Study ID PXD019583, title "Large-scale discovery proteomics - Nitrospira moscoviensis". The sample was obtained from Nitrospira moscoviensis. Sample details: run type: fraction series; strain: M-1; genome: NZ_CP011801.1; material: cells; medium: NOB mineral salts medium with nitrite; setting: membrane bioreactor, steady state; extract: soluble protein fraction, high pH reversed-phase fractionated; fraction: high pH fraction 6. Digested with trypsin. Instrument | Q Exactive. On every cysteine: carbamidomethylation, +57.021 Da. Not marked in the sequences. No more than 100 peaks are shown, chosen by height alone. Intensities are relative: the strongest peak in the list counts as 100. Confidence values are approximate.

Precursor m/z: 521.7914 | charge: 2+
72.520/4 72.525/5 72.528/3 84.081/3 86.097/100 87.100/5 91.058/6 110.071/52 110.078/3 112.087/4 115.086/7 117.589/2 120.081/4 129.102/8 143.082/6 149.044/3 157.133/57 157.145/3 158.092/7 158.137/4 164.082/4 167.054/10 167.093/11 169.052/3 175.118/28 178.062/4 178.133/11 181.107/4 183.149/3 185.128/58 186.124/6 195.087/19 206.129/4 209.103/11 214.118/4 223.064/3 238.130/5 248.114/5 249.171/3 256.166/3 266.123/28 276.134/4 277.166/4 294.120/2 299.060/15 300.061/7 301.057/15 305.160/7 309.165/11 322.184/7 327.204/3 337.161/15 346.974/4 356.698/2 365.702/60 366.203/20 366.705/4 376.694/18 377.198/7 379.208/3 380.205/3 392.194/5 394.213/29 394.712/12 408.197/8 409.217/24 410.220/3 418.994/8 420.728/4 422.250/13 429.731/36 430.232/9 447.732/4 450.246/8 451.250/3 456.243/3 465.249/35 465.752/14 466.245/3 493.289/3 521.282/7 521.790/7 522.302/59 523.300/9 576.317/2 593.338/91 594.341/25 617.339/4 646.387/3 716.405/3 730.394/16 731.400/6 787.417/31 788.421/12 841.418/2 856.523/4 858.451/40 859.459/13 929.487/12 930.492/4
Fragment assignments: 175.118 (y1 +R), 322.184 (y2 +F), 409.217 (y3 +S), 593.338 (y5 +AL), 730.394 (y6 +H), 365.702 (y6++), 787.417 (y7 +G), 394.213 (y7++), 858.451 (y8 +A), 429.731 (y8++), 929.487 (y9 +A), 465.249 (y9++), 185.128 (b2 +LA), 256.166 (b3 +A), 450.246 (b5 +GH), 158.092 (y1-NH3), 305.160 (y2-NH3), 392.194 (y3-NH3), 576.317 (y5-NH3), 356.698 (y6-H2O++), 420.728 (y8-H2O++), 456.243 (y9-H2O++), 157.133 (a2), 422.250 (a5), 521.790 (p++), 115.086 (int(AA-CO)), 143.082 (int(AA)), 167.093 (int(GH-CO)), 181.107 (int(HA-CO)), 195.087 (int(GH)), 209.103 (int(HA)), 266.123 (int(AGH)), 337.161 (int(AAGH)), 379.208 (int(GHAL)), 86.097 (imm(L/I)), 110.071 (imm(H)), 112.087 (imm(R-NH3)), 120.081 (imm(F)), 87.100 (imm(L/I) isotope), 158.137 (a2 isotope), 366.203 (y6++ isotope), 366.705 (y6++ 2nd isotope), 394.712 (y7++ isotope), 410.220 (y3 isotope), 430.232 (y8++ isotope), 451.250 (b5 isotope), 465.752 (y9++ isotope), 594.341 (y5 isotope), 731.400 (y6 isotope), 788.421 (y7 isotope), 859.459 (y8 isotope), 930.492 (y9 isotope)
Possible peptides:
#1 LAAGHALSFR (99%)
Modified residues: none
Precursor mass error: -3.6 ppm
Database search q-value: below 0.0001
Protein match: Biotin carboxylase (accC, A0A0K2GCB2)
Organism: Nitrospira moscoviensis
Precursor neutral mass: 1041.568 Da
Residues the ladder does not order: A6-L7